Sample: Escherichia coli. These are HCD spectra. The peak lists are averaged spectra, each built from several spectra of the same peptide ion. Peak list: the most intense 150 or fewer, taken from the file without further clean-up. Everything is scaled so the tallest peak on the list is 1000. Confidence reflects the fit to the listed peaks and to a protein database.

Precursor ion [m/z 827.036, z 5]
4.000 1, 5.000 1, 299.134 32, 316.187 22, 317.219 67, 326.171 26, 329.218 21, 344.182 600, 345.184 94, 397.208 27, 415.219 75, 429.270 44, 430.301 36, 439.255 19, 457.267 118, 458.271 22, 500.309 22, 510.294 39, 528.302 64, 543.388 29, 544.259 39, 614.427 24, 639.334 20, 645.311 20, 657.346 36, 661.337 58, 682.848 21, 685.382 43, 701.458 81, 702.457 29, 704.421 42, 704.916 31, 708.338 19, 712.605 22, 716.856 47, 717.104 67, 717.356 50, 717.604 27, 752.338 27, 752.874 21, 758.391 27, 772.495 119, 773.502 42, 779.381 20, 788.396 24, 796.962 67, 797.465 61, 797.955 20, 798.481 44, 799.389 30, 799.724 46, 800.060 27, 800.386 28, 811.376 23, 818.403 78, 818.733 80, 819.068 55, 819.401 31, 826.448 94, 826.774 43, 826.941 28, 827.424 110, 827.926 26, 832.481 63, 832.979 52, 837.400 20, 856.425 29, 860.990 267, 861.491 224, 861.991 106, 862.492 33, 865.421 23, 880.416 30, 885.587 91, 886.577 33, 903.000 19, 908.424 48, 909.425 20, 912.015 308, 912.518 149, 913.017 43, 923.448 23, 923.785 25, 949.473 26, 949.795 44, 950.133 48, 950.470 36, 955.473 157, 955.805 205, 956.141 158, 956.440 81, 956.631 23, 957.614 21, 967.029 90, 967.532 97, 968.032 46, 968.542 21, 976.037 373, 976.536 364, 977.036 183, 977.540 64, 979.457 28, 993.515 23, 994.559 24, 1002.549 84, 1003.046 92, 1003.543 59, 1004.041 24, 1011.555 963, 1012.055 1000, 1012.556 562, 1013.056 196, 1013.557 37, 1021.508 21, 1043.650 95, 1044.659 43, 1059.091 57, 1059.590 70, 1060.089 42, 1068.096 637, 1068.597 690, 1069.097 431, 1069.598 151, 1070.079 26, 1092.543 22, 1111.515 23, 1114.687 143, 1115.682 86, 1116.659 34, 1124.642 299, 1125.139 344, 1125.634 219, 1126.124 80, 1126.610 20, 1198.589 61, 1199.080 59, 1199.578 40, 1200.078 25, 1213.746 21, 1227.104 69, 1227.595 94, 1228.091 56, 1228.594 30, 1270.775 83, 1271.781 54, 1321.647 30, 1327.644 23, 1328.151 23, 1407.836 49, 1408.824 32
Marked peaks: y5 685.38; y13++ 811.38; y20++ 1198.59; y20+++ 799.39; y21++ 1227.10; y21+++ 818.40; y25+++ 955.47; b9 798.48; y20+++ 13C 799.72; y20+++ 13C2 800.06; y20+++ 13C3 800.39; y21+++ 13C 818.73; y21+++ 13C2 819.07; y21+++ 13C3 819.40; y25+++ 13C 955.81; y25+++ 13C2 956.14; y20++ 13C 1199.08; y20++ 13C2 1199.58; y20++ 13C3 1200.08; y21++ 13C 1227.60; y21++ 13C2 1228.09; y21++ 13C3 1228.59
Top hit: LSGVSGILAITVGVPNSLGPGELLQHYGTDEQKDHYLPR
Estimated confidence: 60%